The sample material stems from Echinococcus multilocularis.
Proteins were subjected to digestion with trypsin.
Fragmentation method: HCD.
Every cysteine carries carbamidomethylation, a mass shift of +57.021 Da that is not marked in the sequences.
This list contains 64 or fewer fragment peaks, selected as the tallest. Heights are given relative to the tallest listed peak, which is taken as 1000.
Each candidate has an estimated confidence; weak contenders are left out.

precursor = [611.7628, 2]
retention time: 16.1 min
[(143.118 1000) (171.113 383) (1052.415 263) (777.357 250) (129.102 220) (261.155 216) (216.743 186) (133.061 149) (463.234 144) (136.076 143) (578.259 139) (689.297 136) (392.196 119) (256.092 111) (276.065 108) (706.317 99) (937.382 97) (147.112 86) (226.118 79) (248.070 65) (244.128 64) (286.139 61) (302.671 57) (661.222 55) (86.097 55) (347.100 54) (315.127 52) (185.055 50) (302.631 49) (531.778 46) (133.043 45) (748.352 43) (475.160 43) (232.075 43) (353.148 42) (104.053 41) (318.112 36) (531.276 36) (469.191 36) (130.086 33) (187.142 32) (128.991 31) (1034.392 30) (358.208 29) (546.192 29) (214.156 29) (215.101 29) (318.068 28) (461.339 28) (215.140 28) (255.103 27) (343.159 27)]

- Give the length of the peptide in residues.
  The peptide has 11 residues.

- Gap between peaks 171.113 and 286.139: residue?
  The spacing of 115.026 matches aspartate (D), whose residue mass is 115.027.

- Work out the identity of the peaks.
  y1 147.112, y2 261.155, y3 392.196, y4 463.234, y5 578.259, y6 706.317, y7 777.357, y8 937.382, y8(2+) 469.191, y9 1052.415, b2 171.113, b3 286.139, y1-H2O 129.102, y1-NH3 130.086, y2-NH3 244.128, y6-NH3 689.297, y9-H2O 1034.392, a2 143.118, internal VD 215.101, internal CA 232.075, internal DC-CO 248.070, internal DC 276.065, internal AQD 315.127, internal DAM 318.112, internal DCA 347.100, internal DCAQ 475.160, Imm-M 104.053, Imm-C(cam) 133.043

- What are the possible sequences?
  AVDCAQDAMNK
Certainty: 0.99

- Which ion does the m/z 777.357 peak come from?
  The signal at m/z 777.357 is annotated y7: the last 7 residues (AQDAMNK), charge 1+.

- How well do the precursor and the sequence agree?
  The calculated m/z is 611.7632, so the error is -0.6 ppm.

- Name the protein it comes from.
  Dynein light chain (EmuJ_000940900, A0A068YA92), residues 42 to 52.

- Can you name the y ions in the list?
  y1, y2, y3, y4, y5, y6, y7, y8 and y9.